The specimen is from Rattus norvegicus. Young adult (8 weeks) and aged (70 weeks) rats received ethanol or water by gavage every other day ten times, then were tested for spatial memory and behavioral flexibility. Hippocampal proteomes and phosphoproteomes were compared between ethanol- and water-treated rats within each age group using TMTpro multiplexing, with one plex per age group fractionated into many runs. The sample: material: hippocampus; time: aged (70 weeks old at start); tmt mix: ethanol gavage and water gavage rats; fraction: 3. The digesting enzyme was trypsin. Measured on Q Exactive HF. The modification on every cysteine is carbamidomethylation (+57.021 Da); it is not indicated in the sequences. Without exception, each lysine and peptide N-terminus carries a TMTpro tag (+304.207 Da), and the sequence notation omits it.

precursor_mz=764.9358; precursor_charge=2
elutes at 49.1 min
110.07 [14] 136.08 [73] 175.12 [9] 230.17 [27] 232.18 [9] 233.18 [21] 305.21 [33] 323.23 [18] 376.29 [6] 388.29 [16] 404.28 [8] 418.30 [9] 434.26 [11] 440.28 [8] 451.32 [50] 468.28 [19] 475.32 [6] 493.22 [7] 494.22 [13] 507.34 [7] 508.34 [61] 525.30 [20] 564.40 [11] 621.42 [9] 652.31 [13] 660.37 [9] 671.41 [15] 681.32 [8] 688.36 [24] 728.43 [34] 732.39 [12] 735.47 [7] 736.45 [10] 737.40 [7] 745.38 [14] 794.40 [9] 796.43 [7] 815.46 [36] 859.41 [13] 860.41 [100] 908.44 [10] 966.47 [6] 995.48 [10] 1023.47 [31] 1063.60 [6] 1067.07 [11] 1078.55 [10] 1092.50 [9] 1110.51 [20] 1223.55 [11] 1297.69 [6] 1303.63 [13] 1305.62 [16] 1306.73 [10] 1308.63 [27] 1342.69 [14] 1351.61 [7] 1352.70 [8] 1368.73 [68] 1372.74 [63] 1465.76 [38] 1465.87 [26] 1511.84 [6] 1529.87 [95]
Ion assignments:
intact tag 305.21
b1 434.26
y1 451.32
y2 564.40
y3 621.42
b3 681.32
y4 735.47
b4 794.40
b5 908.44
b7 1078.55
Candidates:
1. ECSINGLK (confidence 0.90)
Modified residues: only the fixed ones | Chemical formula: C53[13C]14H115N13[15N]4O20S | Calculated monoisotopic mass: 1527.8576 Da | Error: -0.4 ppm | Matched intensity: 12% | Species: Rattus norvegicus